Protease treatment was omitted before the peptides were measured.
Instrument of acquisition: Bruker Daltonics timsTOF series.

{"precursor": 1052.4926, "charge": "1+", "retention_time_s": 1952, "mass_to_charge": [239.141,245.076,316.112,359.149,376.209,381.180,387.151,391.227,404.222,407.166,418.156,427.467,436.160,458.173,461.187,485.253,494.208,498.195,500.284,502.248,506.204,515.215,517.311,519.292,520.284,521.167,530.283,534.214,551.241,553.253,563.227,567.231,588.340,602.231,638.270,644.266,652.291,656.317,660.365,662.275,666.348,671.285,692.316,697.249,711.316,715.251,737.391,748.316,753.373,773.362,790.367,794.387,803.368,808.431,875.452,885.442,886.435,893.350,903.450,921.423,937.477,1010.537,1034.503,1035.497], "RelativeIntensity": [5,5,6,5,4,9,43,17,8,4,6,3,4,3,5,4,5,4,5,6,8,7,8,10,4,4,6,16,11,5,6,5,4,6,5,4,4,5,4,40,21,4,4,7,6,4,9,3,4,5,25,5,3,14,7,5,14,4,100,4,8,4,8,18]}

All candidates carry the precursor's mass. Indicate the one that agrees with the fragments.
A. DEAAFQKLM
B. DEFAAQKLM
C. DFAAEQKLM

It's A: DEAAFQKLM. Matched b and y ions stand at 13 for A, 9 for B and 7 for C.

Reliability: very high
Assignments: y3 at 391.227, y4 at 519.292, y5 at 666.348, y6 at 737.391, y7 at 808.431, y8 at 937.477, b2 at 245.076, b3 at 316.112, b4 at 387.151, b5 at 534.214, b6 at 662.275, b7 at 790.367, b8 at 903.450, b6-H2O at 644.266, b8-H2O at 885.442, b8-NH3 at 886.435, a4 at 359.149, a8 at 875.452, prec-H2O at 1034.503, int FQK at 404.222, int FQKL at 517.311